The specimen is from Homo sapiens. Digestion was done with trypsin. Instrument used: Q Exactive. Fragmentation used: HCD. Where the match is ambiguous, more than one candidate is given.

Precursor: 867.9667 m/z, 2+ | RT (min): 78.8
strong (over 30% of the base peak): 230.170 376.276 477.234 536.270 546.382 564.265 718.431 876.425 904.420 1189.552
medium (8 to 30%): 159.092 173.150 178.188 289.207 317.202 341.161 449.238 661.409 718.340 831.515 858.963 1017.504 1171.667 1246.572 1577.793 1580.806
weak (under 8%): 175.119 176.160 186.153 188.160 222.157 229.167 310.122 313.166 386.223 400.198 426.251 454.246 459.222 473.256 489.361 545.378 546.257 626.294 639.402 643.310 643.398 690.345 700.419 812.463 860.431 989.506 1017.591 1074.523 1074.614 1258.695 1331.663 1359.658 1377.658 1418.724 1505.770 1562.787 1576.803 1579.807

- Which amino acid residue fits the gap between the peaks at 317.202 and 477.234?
  A residue mass of 160.031, that of cysteine (C) with carbamidomethylation, matches the observed gap of 160.032.

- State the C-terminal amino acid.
  Lysine, symbol K.

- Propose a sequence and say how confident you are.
  (+229.16)-SC(+57.02)SPGWIGDGIK(+229.16)
Conf.: firm, 99%

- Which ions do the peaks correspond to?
  159.09 imm(W), 230.17 intact tag, 289.21 a1, 317.20 b1, 341.16 int(PGW), 376.28 y1, 449.24 a2, 454.25 int(PGWI), 459.22 b2-H2O, 477.23 b2, 489.36 y2, 536.27 a3, 546.26 b3-H2O, 546.38 y3, 564.27 b3, 626.29 int(PGWIGD), 643.31 b4-H2O, 643.40 y4-H2O, 661.41 y4, 690.35 a5, 700.42 y5-H2O, 718.34 b5, 718.43 y5, 831.52 y6, 858.96 precursor-H2O²⁺, 876.43 a6, 904.42 b6, 989.51 a7, 1017.50 b7, 1017.59 y7, 1074.52 b8, 1074.61 y8, 1171.67 y9, 1189.55 b9, 1246.57 b10, 1258.70 y10, 1331.66 a11, 1359.66 b11, 1418.72 y11

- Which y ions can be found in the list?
  y1, y2, y3, y4, y5, y6, y7, y8, y9, y10 and y11.

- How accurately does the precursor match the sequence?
  By calculation the m/z is 867.9661, which means an error of +0.7 ppm.

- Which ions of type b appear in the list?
  b1, b2, b3, b5, b6, b7, b8, b9, b10 and b11.